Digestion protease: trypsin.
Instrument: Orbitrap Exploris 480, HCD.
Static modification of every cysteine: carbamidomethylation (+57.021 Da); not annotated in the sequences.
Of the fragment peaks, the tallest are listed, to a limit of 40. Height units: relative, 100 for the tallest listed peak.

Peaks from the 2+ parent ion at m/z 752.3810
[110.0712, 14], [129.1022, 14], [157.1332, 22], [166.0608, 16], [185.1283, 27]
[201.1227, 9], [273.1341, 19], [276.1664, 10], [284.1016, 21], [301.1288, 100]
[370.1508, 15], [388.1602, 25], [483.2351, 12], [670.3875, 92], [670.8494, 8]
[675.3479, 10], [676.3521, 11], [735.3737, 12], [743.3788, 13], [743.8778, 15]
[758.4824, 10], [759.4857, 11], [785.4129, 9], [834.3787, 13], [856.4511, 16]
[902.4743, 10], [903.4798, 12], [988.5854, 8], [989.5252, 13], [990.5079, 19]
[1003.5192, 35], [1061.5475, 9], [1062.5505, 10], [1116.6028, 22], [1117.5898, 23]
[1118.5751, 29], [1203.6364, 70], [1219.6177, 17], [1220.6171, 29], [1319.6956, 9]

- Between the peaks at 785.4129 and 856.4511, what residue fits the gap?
  Spacing 71.0382 -> alanine (A), residue mass 71.0371.

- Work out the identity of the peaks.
  110.0712 [immonium H], 201.1227 [internal SI], 273.1341 [a2], 301.1288 [b2], 370.1508 [b3-H2O], 388.1602 [b3], 483.2351 [b4-H2O], 670.3875 [y6], 670.8494 [y12²⁺], 743.3788 [parent-H2O²⁺], 743.8778 [parent-H2O²⁺ M+1], 785.4129 [y7], 834.3787 [b7], 856.4511 [y8], 1003.5192 [y9], 1116.6028 [y10], 1203.6364 [y11]

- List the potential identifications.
  YHSIFADPSTLPR
Certainty: 0.99
Also possible: none

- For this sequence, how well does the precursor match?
  Theory gives m/z 752.3832; the error is then -2.9 ppm.